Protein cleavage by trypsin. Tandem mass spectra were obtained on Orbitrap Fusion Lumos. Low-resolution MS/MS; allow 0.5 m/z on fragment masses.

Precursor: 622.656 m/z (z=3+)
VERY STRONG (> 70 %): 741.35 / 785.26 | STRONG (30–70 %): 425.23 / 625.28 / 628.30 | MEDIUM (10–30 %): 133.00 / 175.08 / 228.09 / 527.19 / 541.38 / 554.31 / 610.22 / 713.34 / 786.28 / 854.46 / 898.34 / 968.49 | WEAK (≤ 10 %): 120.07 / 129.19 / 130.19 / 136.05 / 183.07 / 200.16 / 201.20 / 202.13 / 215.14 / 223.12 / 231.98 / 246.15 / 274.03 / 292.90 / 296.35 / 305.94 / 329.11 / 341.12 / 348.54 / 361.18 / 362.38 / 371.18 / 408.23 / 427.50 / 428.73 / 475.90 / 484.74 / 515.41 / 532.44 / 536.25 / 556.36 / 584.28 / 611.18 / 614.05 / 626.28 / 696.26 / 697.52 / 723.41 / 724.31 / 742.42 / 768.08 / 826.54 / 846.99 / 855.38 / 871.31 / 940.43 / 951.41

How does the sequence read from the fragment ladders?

The precursor ion (m/z 622.656, charge 3+) has a neutral mass of 1864.946 Da.

y ladder from the C-terminus, baseline water + proton = 19.018:
y1 175.08: +156.06 = R
y3 425.23: +250.15 = a gap (could be H + L/I, or S + Y, in either order)
y4 554.31: +129.08 = E
y5 625.28: +70.97 = A
y6 785.26: +159.98 = C(+57.02)
y7 898.34: +113.08 = L/I
Remaining mass between the last y ion and MH+: 967.61 = residues not identified by this step

Stepping through the b ions from the N-terminus, beginning from a proton (1.007):
b? 527.19: +526.18 = residues not identified by this step
b? 628.30: +101.11 = T
b? 741.35: +113.05 = L/I
b? 854.46: +113.11 = L/I
b? 968.49: +114.03 = N

Putting the steps together: {526.18}TLLNLC(+57.02)AE{250.15}R. This is not a full sequence. Read L as L or I.

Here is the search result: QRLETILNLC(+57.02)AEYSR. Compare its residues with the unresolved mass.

Gap 526.18 -> QRLE (526.286)
Gap 250.15 -> YS (250.095)
The peptide's calculated mass is 1864.947 Da.

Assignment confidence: almost certain
Peak assignments: 785.26 y6, 741.35 b6, 625.28 y5, 628.30 b5, 425.23 y3, 554.31 y4, 713.34 a6, 898.34 y7, 854.46 b7, 610.22 b5-H2O, 527.19 b4, 968.49 b8, 175.08 y1, 786.28 y6 13C, 541.38 b9 2+, 742.42 b6 13C, 136.05 immonium Y, 724.31 b6-NH3, 484.74 b8 2+, 855.38 b7 13C, 723.41 b6-H2O, 611.18 b5-H2O 13C, 626.28 y5 13C, 371.18 b6 2+, 536.25 y4-H2O